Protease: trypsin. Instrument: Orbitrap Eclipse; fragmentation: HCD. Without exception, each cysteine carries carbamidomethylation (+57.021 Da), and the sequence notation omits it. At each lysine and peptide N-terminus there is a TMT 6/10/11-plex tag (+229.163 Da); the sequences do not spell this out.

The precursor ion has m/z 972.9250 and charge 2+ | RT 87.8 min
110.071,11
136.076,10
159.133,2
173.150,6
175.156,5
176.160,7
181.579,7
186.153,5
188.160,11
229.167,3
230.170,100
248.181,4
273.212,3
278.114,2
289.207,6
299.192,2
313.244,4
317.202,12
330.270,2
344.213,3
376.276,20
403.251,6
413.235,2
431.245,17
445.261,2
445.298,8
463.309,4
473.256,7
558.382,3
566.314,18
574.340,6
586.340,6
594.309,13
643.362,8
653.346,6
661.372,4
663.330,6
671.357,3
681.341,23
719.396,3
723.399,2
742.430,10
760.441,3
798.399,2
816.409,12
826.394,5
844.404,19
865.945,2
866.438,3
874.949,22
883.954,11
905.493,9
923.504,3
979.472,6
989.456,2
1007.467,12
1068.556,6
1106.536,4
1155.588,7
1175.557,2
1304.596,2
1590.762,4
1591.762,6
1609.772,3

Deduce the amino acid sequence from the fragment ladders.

The neutral mass calculated from the precursor m/z 972.9250 and charge 2+ is 1943.835 Da.

Take a proton (1.007) as the start and read the b series from the N-terminus:
b1 317.202: +316.195 = S with the terminal +229.16
b2 431.245: +114.043 = N
b3 594.309: +163.064 = Y
b4 681.341: +87.032 = S
b5 844.404: +163.063 = Y
b6 1007.467: +163.063 = Y
b7 1106.536: +99.069 = V
Remaining mass between the last b ion and MH+ - H2O: 820.30 = an open gap

Result: SNYSYYV{820.30}, incomplete where a mass is shown.

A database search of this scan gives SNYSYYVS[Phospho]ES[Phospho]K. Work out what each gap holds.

- S[Phospho]ES[Phospho]K[TMT6plex]: calculated 820.297, observed 820.30
The peptide's calculated mass is 1943.836 Da.

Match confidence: strong, 95%
Assignments: 136.08 = immonium Y; 230.17 = cleaved tag; 289.21 = a1; 317.20 = b1; 376.28 = y1; 403.25 = a2; 413.24 = b2-H2O; 431.25 = b2; 445.30 = y2-H3PO4; 566.31 = a3; 574.34 = y3-H3PO4; 594.31 = b3; 653.35 = a4; 663.33 = b4-H2O; 681.34 = b4; 816.41 = a5; 826.39 = b5-H2O; 844.40 = b5; 979.47 = a6; 989.46 = b6-H2O; 1007.47 = b6; 1106.54 = b7; 1175.56 = b8-H3PO4; 1304.60 = b9-H3PO4